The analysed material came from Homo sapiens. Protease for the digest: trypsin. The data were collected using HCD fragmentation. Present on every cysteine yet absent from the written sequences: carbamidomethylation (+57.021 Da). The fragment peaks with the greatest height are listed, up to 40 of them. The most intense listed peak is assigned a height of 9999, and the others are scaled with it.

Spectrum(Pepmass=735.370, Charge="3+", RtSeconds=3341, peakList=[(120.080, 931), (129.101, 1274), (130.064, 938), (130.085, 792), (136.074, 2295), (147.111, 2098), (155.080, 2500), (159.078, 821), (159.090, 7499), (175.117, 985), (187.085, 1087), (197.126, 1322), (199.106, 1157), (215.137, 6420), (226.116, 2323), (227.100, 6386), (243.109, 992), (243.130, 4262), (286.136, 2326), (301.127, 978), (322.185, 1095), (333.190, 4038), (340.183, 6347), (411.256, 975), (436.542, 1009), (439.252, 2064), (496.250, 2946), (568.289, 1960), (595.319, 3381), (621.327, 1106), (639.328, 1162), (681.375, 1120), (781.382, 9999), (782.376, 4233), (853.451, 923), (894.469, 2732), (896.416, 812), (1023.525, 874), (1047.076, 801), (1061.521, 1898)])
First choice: LEPELVEAWNQLGEVYWK as its M+1 isotope
Probability: 85%
Modifications: none | Chemical formula: C104H151N23O30 | Bonds covered: 9 of 17 | Protein match: Tetratricopeptide repeat protein 5 (TTC5, Q8N0Z6) | Order not fixed by the main ion series: L1-E2, E4-V6, E7-Q11, G13-E14
Peaks accounted for:
781.382: y6
159.090: immonium W
215.137: a2
227.100: internal EP
340.183: b3
243.130: b2
333.190: y2
595.319: y4
496.250: y3
894.469: y7
286.136: internal GEV
136.074: immonium Y
147.111: y1
439.252: internal PELV
568.289: internal PELVE
129.101: y1-H2O
639.328: internal PELVEA
199.106: internal EP-CO
681.375: b6
243.109: internal NQ
301.127: internal WN
130.085: y1-NH3